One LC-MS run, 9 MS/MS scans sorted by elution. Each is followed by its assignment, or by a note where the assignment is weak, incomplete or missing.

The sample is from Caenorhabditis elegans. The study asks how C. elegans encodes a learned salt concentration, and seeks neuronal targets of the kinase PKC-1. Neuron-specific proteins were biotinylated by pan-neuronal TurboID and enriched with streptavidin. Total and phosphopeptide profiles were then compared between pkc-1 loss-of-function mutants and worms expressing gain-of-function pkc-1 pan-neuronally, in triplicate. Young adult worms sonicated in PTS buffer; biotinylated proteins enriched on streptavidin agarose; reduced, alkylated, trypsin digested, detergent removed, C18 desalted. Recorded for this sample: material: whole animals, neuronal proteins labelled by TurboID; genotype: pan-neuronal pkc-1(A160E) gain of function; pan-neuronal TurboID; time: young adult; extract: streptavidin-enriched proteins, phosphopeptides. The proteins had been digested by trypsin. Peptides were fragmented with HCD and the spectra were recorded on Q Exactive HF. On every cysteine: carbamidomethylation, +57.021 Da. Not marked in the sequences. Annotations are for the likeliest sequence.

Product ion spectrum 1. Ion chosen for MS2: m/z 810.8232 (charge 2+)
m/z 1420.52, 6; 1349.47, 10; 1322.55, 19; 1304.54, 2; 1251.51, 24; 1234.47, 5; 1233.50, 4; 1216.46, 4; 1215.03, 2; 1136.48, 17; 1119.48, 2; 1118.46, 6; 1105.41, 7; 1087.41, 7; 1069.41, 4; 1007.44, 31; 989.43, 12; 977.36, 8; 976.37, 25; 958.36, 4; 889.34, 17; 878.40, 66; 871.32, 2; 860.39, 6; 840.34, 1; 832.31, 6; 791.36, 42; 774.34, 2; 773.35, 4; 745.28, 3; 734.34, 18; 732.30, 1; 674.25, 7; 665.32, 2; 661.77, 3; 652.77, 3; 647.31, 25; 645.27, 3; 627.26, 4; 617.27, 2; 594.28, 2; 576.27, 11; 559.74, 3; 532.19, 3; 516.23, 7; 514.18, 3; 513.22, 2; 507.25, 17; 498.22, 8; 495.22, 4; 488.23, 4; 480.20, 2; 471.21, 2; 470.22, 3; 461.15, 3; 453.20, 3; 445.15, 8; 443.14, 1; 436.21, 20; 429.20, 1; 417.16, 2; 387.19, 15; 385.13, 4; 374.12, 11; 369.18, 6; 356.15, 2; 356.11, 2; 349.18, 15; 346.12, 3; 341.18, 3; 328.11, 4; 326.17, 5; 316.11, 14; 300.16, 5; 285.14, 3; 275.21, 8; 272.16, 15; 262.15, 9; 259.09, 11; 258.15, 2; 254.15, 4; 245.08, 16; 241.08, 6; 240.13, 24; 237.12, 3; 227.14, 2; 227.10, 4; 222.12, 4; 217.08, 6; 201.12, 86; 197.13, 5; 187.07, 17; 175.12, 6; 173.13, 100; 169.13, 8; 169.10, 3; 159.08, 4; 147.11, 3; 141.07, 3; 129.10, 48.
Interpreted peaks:
175.12	y1+
262.15	y2+
349.18	y3+
436.21	y4+
507.25	y5+
674.25	y6+
745.28	y7+
832.31	y8+
889.34	y9+
976.37	y10+
1105.41	y11+
1234.47	y12+
1349.47	y13+
1420.52	y14+
201.12	b2+
272.16	b3+
387.19	b4+
516.23	b5+
645.27	b6+
732.30	b7+
576.27	y6-H3PO4+
647.31	y7-H3PO4+
734.34	y8-H3PO4+
791.36	y9-H3PO4+
871.32	y9-H2O+
878.40	y10-H3PO4+
958.36	y10-H2O+
1007.44	y11-H3PO4+
1087.41	y11-H2O+
1136.48	y12-H3PO4+
1251.51	y13-H3PO4+
1322.55	y14-H3PO4+
661.77	y14-H3PO4++
254.15	b3-H2O+
369.18	b4-H2O+
498.22	b5-H2O+
627.26	b6-H2O+
173.13	a2+
488.23	a5+
141.07	int. SA-H2O
159.08	int. SA
187.07	int. AD
217.08	int. ES
241.08	int. EE-H2O
245.08	int. DE
259.09	int. EE
300.16	int. LAD
316.11	int. ADE
328.11	int. EES-H2O
346.12	int. EES
356.11	int. DEE-H2O
374.12	int. DEE
429.20	int. LADE
445.15	int. ADEE
461.15	int. DEES
Ranked matches: {"SLADEESGSAS[Phospho]ASSSR": 0.98}

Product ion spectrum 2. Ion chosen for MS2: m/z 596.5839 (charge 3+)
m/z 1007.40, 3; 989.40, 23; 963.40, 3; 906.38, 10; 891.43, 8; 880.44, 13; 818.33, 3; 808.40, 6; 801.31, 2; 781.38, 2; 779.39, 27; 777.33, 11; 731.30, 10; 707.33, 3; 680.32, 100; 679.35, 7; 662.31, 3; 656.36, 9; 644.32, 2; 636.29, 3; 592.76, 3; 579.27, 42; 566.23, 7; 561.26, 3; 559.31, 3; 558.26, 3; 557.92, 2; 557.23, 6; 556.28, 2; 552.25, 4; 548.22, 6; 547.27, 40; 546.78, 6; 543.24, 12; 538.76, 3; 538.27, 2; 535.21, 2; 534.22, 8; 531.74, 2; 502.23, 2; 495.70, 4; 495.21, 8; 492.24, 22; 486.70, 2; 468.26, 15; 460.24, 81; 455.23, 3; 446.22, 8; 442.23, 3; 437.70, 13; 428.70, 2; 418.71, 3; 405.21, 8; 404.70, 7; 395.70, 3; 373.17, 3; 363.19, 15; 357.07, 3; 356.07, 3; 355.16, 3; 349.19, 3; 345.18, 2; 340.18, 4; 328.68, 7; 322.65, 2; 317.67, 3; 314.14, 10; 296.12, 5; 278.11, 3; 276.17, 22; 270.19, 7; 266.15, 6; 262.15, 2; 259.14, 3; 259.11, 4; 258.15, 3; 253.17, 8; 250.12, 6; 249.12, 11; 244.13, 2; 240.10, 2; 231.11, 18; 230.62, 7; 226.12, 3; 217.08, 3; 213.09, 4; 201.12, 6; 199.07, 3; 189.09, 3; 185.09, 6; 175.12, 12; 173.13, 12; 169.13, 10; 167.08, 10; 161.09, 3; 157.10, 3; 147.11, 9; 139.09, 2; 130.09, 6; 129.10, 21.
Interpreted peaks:
147.11	y1+
363.19	y3+
460.24	y4+
230.62	y4++
559.31	y5+
656.36	y6+
328.68	y6++
129.10	y1-H2O+
130.09	y1-NH3+
258.15	y2-H2O+
345.18	y3-H2O+
442.23	y4-H2O+
707.33	y13-H3PO4++
259.11	b2-H2O+
502.23	b4-H2O+
731.30	b6-H2O+
818.33	b7-H2O+
566.23	b10-H3PO4++
249.12	a2+
296.12	int. PSE-H2O
314.14	int. PSE
Ranked matches: {"EFDKNDSES[Phospho]PVPSEK": 0.75, "EFDKNDS[Phospho]ESPVPSEK": 0.15}
The fragments leave the site open.

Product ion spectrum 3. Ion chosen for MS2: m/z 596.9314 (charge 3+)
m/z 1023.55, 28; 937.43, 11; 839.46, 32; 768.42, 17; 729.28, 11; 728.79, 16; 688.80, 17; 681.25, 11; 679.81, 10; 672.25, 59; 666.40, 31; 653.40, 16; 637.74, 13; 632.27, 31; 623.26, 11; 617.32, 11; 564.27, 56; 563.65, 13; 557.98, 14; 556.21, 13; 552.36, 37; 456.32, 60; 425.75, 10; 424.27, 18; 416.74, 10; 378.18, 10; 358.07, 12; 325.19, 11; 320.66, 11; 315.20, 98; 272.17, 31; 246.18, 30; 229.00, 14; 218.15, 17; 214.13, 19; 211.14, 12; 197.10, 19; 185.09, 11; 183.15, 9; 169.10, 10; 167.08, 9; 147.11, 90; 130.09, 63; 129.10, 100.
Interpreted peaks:
147.11	y1+
218.15	y2+
315.20	y3+
556.21	b8++
637.74	b9++
681.25	b10++
129.10	y1-H2O+
130.09	y1-NH3+
320.66	b5-H3PO4++
378.18	b6-H3PO4++
632.27	b10-H3PO4++
672.25	b10-H2O++
688.80	b11-H3PO4++
728.79	b11-H2O++
729.28	b11-NH3++
564.27	precursor-H3PO4+++
169.10	int. PA
183.15	int. LP-CO
211.14	int. LP
Ranked matches: {"RERS[Phospho]EDEEYSLPAK": 0.99}

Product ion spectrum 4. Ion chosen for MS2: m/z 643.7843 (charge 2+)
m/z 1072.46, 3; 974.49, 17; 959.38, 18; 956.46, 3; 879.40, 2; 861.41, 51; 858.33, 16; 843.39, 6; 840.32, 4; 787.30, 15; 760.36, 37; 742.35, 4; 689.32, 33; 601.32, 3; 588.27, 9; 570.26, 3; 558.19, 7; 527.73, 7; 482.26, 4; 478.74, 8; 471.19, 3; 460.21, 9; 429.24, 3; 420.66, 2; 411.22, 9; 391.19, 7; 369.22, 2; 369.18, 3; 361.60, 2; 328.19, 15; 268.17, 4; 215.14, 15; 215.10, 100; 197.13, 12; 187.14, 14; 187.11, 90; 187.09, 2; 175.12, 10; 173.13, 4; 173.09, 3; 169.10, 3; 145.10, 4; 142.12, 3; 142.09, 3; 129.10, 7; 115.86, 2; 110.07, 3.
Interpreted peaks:
175.12	y1+
391.19	y3+
558.19	y4+
787.30	y6+
858.33	y7+
959.38	y8+
1072.46	y9+
215.10	b2+
328.19	b3+
429.24	b4+
601.32	b6+
460.21	y4-H3PO4+
588.27	y5-H3PO4+
689.32	y6-H3PO4+
760.36	y7-H3PO4+
840.32	y7-H2O+
420.66	y7-H2O++
861.41	y8-H3PO4+
471.19	y8-H2O++
974.49	y9-H3PO4+
527.73	y9-H2O++
411.22	b4-H2O+
482.26	b5-H2O+
187.11	a2+
145.10	int. TA-CO
173.09	int. TA
Ranked matches: {"DVLTATQS[Phospho]SER": 0.95}

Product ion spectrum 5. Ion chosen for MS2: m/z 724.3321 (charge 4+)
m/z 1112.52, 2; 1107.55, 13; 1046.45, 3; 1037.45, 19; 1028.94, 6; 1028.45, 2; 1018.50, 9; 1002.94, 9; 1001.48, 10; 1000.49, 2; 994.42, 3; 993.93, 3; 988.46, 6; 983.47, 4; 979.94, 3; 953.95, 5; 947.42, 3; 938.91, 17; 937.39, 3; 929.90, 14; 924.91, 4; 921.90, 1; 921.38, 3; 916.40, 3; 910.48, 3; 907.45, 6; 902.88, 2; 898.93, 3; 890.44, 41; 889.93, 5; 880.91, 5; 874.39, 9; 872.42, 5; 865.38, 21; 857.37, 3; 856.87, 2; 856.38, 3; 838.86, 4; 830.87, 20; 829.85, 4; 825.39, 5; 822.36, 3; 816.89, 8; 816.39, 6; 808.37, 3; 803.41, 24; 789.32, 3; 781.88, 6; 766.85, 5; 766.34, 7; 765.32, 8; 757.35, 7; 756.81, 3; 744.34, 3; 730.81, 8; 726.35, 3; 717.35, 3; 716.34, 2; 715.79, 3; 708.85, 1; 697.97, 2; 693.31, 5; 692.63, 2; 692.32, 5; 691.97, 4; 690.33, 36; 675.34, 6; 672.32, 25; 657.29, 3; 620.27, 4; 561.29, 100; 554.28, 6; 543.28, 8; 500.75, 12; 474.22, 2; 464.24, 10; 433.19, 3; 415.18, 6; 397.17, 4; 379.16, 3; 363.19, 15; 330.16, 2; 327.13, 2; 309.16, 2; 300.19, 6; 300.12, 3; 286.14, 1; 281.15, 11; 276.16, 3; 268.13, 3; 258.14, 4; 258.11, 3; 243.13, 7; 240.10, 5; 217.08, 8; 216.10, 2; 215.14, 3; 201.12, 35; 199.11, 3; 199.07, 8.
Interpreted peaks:
276.16	y2+
363.19	y3+
464.24	y4+
561.29	y5+
281.15	y5++
690.33	y6+
803.41	y7+
890.44	y8+
1018.50	y9+
201.12	b2+
300.19	b3+
910.48	b8+
830.87	b14++
874.39	b15++
938.91	b16++
1002.94	b17++
1046.45	b18++
697.97	b18+++
258.14	y2-H2O+
543.28	y5-H2O+
672.32	y6-H2O+
1000.49	y9-H2O+
1001.48	y9-NH3+
500.75	y9-H2O++
1107.55	b10-H3PO4+
554.28	b10-H3PO4++
693.31	b12-H2O++
757.35	b13-H2O++
781.88	b14-H3PO4++
822.36	b14-NH3++
825.39	b15-H3PO4++
865.38	b15-H2O++
889.93	b16-H3PO4++
929.90	b16-H2O++
953.95	b17-H3PO4++
993.93	b17-H2O++
994.42	b17-NH3++
1037.45	b18-H2O++
199.07	int. ES-H2O
199.11	int. PT
215.14	int. LE-CO
216.10	int. QS
217.08	int. ES
240.10	int. QE-H2O
243.13	int. LE
258.11	int. QE
268.13	int. PTS-H2O
286.14	int. PTS
330.16	int. SLE
415.18	int. EPTS
Ranked matches: {"SIVSTEHRQS[Phospho]PTQESEQSLEPTSEK": 0.85, "SIVS[Phospho]TEHRQSPTQESEQSLEPTSEK": 0.05, "SIVST[Phospho]EHRQSPTQESEQSLEPTSEK": 0.05}
The fragments leave the site open.

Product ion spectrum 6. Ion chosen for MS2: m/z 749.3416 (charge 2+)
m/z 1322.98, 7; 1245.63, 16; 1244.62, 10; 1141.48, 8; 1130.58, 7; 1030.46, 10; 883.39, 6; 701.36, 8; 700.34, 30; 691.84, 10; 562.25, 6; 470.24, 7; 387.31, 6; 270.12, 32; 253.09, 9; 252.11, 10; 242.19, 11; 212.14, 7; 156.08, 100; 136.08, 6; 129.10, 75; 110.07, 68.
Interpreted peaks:
156.08	y1+
270.12	y2+
470.24	y4+
242.19	b2+
252.11	y2-H2O+
253.09	y2-NH3+
883.39	y8-H3PO4+
1030.46	y9-H3PO4+
701.36	b6-NH3+
1130.58	b10-H3PO4+
1244.62	b11-H3PO4+
700.34	precursor-H3PO4++
110.07	imm(H)
Ranked matches: {"KIQFNST[Phospho]ESLNH": 0.45, "KIQFNS[Phospho]TESLNH": 0.40, "KIQFNSTES[Phospho]LNH": 0.15}
The fragments leave the site open.

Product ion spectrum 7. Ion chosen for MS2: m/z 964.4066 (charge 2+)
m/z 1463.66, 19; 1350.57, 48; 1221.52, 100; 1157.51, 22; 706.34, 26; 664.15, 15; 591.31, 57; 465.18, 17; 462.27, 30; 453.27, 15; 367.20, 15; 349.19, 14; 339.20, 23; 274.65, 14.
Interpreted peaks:
706.34	y6+
1221.52	y10+
1350.57	y11+
1463.66	y12+
465.18	b4+
367.20	b4-H3PO4+
Ranked matches: {"SS[Phospho]PLLEPCEEPVM[Oxidation]ESK": 0.75, "S[Phospho]SPLLEPCEEPVM[Oxidation]ESK": 0.15}
The fragments leave the site open.

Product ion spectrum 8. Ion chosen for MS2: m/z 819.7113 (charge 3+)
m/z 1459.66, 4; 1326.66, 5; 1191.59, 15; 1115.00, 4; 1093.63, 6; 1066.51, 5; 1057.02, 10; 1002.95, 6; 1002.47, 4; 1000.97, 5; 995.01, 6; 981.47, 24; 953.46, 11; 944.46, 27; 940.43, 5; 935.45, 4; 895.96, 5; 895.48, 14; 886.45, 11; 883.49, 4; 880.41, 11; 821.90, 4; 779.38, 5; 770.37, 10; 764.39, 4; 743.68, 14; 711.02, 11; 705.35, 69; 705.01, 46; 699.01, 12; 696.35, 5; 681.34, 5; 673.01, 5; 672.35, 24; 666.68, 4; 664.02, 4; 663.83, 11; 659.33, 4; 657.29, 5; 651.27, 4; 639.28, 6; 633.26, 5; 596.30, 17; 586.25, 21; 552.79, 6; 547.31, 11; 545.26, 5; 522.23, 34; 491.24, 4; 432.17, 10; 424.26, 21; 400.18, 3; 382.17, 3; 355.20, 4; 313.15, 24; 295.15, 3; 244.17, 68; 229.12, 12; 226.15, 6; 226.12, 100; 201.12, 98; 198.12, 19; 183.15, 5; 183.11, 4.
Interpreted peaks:
244.17	y2+
522.23	y4+
651.27	y5+
779.38	y6+
880.41	y7+
981.47	y8+
491.24	y8++
1191.59	y10+
596.30	y10++
1459.66	y12+
1002.47	y18++
1115.00	y20++
743.68	y20+++
229.12	b2+
226.15	y2-H2O+
424.26	y4-H3PO4+
633.26	y5-H2O+
883.49	y8-H3PO4+
1093.63	y10-H3PO4+
547.31	y10-H3PO4++
681.34	y12-H3PO4++
953.46	y18-H3PO4++
201.12	a2+
198.12	int. PQ-CO
226.12	int. PQ
313.15	int. PQS
355.20	int. KEP
400.18	int. PQSS
586.25	int. PQSSAD
Ranked matches: {"DIPQSSADALTS[Phospho]PITTKEPT[Phospho]PK": 0.75, "DIPQSSADALT[Phospho]SPITTKEPT[Phospho]PK": 0.15}
The fragments leave the site open.

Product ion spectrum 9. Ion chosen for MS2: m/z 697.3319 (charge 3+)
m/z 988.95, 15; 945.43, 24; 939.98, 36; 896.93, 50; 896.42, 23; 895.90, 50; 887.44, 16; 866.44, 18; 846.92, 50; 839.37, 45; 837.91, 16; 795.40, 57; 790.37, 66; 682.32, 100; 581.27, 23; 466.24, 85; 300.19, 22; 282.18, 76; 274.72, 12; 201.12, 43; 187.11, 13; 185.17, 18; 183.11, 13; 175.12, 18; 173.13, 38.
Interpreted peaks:
175.12	y1+
466.24	y3+
581.27	y4+
682.32	y5+
795.40	y6+
866.44	y7+
839.37	y13++
895.90	y14++
945.43	y15++
988.95	y16++
201.12	b2+
300.19	b3+
790.37	y13-H3PO4++
846.92	y14-H3PO4++
939.98	y16-H3PO4++
183.11	b2-H2O+
282.18	b3-H2O+
173.13	a2+
187.11	int. SV
Ranked matches: {"LSVLTERS[Phospho]EEALTDYQR": 0.95}